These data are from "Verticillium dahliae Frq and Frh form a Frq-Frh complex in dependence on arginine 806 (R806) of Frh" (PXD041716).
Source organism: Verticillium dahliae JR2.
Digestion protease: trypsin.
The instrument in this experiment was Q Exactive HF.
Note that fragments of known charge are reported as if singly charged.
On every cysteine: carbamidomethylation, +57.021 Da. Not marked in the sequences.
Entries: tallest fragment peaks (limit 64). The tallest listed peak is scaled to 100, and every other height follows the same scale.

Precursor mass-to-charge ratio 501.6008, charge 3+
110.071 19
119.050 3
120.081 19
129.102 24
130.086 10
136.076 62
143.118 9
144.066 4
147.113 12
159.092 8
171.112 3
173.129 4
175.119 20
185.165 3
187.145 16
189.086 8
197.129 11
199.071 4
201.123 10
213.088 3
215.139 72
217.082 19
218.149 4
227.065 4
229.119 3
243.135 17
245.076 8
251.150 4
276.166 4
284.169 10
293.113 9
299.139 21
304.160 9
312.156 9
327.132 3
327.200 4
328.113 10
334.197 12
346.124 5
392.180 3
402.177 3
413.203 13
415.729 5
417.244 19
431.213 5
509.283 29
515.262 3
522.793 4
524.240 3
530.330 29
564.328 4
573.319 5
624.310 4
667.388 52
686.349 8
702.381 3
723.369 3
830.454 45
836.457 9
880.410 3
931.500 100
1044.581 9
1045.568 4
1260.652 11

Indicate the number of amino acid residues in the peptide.
12 residues in total.

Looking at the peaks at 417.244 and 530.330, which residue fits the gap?
Between the peaks lies a gap of 113.086, matching leucine or isoleucine (L/I), for which the residue mass is 113.084.

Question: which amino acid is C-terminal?
Arginine [R].

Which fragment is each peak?
- 110.071: immonium H
- 136.076: immonium Y
- 175.119: y_1
- 189.086: int DT-CO
- 199.071: int DT-H2O
- 215.139: a_2
- 217.082: int DT
- 227.065: int ED-H2O
- 243.135: b_2
- 245.076: int ED
- 251.150: int HL
- 304.160: y_2
- 328.113: int EDT-H2O
- 334.197: y_5(2+)
- 346.124: int EDT
- 402.177: int TYH
- 415.729: y_6(2+)
- 417.244: y_3
- 431.213: int DTIT
- 515.262: int ITYH
- 522.793: y_8(2+)
- 530.330: y_4
- 573.319: y_9(2+)
- 667.388: y_5
- 686.349: y_11-H2O(2+)
- 830.454: y_6
- 931.500: y_7
- 1044.581: y_8
- 1260.652: y_10

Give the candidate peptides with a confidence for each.
LEDTITYHLIER
Confidence: 0.99